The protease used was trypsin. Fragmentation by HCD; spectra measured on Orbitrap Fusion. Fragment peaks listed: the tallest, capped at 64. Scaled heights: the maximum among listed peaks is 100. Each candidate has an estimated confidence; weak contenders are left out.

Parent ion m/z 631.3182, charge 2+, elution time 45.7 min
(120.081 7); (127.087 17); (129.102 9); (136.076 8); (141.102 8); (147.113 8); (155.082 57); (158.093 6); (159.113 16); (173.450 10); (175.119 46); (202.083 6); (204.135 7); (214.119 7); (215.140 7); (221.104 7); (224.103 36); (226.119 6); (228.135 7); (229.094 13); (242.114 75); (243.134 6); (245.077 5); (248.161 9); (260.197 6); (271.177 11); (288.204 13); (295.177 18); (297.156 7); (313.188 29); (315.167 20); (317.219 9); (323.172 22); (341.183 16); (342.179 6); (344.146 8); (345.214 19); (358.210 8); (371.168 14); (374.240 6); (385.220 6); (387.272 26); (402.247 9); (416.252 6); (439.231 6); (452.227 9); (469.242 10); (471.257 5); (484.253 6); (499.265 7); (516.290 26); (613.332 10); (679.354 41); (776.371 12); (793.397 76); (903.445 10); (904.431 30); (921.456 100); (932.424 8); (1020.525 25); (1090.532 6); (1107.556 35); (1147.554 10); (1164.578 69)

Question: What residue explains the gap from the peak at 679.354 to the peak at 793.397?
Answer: Delta = 114.043; match: asparagine (N) (residue mass 114.043).

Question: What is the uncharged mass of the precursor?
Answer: By the relation M = (m/z − 1.00728) × 2, M is 1260.622 Da.

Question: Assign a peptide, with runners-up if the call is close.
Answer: {"PGSVQNYNNLR": 0.99}

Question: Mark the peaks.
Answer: 127.087 = a2; 136.076 = imm(Y); 155.082 = b2; 158.093 = y1-NH3; 175.119 = y1; 214.119 = a3; 224.103 = b3-H2O; 228.135 = int(VQ); 229.094 = int(NN); 242.114 = b3; 271.177 = y2-NH3; 288.204 = y2; 297.156 = int(SVQ-H2O); 313.188 = a4; 315.167 = int(SVQ); 323.172 = b4-H2O; 341.183 = b4; 342.179 = int(VQN); 385.220 = y3-NH3; 402.247 = y3; 469.242 = b5; 499.265 = y4-NH3; 516.290 = y4; 679.354 = y5; 776.371 = y6-NH3; 793.397 = y6; 904.431 = y7-NH3; 921.456 = y7; 1020.525 = y8; 1090.532 = y9-NH3; 1107.556 = y9; 1147.554 = y10-NH3; 1164.578 = y10

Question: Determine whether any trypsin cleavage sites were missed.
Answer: Missed sites: 0.

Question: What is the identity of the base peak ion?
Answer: m/z 921.456 = y7; the last 7 residues (QNYNNLR), charge 1+.